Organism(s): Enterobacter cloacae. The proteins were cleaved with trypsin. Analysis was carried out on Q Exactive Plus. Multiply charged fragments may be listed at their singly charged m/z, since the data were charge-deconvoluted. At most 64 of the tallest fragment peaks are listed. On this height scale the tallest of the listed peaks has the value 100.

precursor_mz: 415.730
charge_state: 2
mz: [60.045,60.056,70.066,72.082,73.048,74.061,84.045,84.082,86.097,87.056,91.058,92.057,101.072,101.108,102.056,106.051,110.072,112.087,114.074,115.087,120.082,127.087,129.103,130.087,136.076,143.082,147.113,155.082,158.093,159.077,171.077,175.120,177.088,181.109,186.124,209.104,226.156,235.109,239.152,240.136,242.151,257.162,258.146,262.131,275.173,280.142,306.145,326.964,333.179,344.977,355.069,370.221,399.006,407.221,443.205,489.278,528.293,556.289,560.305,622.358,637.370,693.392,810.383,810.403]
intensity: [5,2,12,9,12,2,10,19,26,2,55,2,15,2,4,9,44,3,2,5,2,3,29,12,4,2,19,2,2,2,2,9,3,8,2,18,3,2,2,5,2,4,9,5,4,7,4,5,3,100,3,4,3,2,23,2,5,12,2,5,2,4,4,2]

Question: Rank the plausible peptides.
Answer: HAAYIQK - 98%

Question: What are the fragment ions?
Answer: [(110.072, "immonium H"), (129.103, "y1-18"), (86.097, "immonium L/I"), (443.205, "b4"), (147.113, "y1"), (84.082, "immonium K-17"), (209.104, "b2"), (101.072, "immonium Q"), (130.087, "y1-17"), (556.289, "b5"), (84.045, "immonium Q-17"), (258.146, "y2-17"), (181.109, "a2"), (280.142, "b3"), (622.358, "y5"), (528.293, "a5"), (262.131, "b3-18"), (257.162, "y2-18"), (306.145, "internal-AAY"), (693.392, "y6"), (136.076, "immonium Y"), (275.173, "y2"), (407.221, "p-17(2+)"), (101.108, "immonium K")]

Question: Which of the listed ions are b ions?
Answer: b2, b3, b4 and b5.

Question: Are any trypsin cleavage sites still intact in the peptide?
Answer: It has none.

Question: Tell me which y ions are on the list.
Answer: y1, y2, y5 and y6.

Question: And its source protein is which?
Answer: Mannitol-1-phosphate 5-dehydrogenase (mtlD, A0AB37VL34), residues 275 to 281 (other genes whose proteins hold it: 1).